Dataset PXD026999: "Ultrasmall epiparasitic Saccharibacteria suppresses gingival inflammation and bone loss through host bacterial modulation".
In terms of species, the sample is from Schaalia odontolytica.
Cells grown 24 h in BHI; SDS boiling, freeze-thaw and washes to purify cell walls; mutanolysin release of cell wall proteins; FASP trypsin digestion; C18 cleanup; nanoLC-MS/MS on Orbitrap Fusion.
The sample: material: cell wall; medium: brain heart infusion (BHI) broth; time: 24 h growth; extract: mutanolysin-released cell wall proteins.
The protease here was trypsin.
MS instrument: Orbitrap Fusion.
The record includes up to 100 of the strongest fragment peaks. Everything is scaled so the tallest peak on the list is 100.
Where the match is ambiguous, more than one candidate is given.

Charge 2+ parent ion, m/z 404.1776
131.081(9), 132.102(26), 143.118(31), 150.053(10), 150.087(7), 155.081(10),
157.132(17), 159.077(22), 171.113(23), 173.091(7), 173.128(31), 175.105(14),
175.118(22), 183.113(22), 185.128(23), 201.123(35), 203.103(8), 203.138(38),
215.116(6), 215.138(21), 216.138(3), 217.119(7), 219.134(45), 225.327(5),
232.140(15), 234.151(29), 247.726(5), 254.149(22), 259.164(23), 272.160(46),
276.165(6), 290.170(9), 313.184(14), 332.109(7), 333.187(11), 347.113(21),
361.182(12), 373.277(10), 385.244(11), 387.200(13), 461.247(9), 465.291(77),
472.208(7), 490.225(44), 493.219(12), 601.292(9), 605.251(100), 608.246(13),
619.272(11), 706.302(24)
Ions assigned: 605.251 [y5+], 490.225 [y4+], 706.302 [y6+], 175.118 [y1+], 232.140 [y2+], 175.105 [a2+], 361.182 [y3+], 203.103 [b2+], 472.208 [y4-H2O+], 215.116 [y2-NH3+]
Candidate: TTDEEGR
Reliability: very high, 99%
Calculated monoisotopic mass: 806.3406 Da
Precursor mass error: +0.0 ppm
Explained intensity: 25%
Bond coverage: 6 of 6
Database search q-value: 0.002
Source protein: Large ribosomal subunit protein uL5 (rplE, A0A2X0U0Z4)
Organism: Schaalia odontolytica